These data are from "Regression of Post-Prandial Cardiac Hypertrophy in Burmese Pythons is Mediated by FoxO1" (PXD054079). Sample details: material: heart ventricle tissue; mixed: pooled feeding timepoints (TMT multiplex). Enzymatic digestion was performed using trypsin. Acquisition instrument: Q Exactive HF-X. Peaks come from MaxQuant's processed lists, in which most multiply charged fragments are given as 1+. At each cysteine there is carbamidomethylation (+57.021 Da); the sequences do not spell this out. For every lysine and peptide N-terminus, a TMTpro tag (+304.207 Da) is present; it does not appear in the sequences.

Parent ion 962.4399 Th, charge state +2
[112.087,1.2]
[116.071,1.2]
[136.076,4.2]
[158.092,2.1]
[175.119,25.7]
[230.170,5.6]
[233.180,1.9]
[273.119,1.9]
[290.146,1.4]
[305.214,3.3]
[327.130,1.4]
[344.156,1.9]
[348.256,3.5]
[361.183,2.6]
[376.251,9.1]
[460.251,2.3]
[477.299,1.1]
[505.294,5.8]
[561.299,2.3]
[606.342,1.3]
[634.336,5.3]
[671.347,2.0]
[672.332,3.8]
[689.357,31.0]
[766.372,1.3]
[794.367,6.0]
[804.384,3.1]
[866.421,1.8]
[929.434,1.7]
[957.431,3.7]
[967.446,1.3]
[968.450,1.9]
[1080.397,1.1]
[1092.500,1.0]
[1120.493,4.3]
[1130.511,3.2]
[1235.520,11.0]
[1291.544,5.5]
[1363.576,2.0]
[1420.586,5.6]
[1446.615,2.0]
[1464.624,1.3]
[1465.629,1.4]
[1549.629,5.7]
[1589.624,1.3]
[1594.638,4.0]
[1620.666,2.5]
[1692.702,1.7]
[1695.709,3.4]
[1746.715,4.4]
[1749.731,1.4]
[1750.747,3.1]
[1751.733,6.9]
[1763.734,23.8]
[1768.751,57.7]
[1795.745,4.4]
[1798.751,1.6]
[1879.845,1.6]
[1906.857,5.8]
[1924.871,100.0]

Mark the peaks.
175.119 y1, 290.146 y2, 361.183 y3, 460.251 y4, 561.299 y5, 689.357 y6, 804.384 y7, 967.446 y8, 1130.511 y9, 376.251 b1, 505.294 b2, 634.336 b3, 794.367 b4, 957.431 b5, 1120.493 b6, 1235.520 b7, 1363.576 b8, 1464.624 b9, 158.092 y1-NH3, 273.119 y2-NH3, 344.156 y3-NH3, 671.347 y6-H2O, 672.332 y6-NH3, 1446.615 b9-H2O, 348.256 a1, 477.299 a2, 606.342 a3, 766.372 a4, 929.434 a5, 1092.500 a6, 112.087 imm R-NH3, 136.076 imm Y, 305.214 intact tag, 1465.629 b9 iso1

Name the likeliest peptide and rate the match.
AEECYYDQTVADR - 0.99

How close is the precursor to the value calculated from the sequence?
The deviation from the calculated m/z of 962.4393 is +0.6 ppm.

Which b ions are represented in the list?
b1, b2, b3, b4, b5, b6, b7, b8 and b9.

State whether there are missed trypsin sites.
No site was missed.

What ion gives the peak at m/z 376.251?
Ion b1 is the peak at m/z 376.251: the first residue (A), charge 1+.